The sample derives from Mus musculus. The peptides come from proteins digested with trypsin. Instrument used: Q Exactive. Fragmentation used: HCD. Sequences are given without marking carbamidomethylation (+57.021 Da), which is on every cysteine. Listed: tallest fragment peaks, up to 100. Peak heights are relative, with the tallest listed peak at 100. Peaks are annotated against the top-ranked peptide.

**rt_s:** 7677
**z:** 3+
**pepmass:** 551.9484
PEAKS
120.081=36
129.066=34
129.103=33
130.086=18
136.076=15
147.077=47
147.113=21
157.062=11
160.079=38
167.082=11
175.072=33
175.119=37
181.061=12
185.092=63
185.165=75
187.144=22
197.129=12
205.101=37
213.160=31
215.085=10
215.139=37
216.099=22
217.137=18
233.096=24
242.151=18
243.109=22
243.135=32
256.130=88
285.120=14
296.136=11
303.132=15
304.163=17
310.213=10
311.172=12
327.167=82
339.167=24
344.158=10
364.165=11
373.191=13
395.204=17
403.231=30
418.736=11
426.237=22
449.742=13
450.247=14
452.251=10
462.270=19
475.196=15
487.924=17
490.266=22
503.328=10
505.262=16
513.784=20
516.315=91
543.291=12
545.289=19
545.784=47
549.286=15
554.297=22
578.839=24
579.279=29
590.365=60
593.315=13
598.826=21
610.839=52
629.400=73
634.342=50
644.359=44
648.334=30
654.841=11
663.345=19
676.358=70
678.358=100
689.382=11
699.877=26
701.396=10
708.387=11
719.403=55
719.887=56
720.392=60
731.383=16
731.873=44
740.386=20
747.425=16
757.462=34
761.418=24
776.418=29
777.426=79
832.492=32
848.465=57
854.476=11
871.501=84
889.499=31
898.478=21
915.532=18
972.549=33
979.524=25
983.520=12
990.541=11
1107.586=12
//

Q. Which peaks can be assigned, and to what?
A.
676.358	y11^2+
590.365	y5
719.403	y6
610.839	y10^2+
147.077	a2
545.784	y9-17^2+
731.873	y12-17^2+
644.359	y11-64^2+
129.103	y1-18
175.072	b2
832.492	y7
979.524	y8
578.839	y10-64^2+
554.297	y9^2+
490.266	y8^2+
147.113	y1
740.386	y12^2+
545.289	y9-18^2+
130.086	y1-17
915.532	y8-64
731.383	y12-18^2+
303.132	b3
285.120	b3-18
373.191	internal QML
1107.586	y9
157.062	b2-18
708.387	y12-64^2+
701.396	y6-18
503.328	y4

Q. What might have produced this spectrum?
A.
1. SSQMLQM[+15.9949]LESSLRK (99%)
Further peaks fit a co-eluting peptide: LVLEVAQHLGESTVR, charge 3, m/z 550.98; its peaks: y1 175.119, b2 213.160, y4 462.270, y6 648.334, y7 761.418, y8 898.478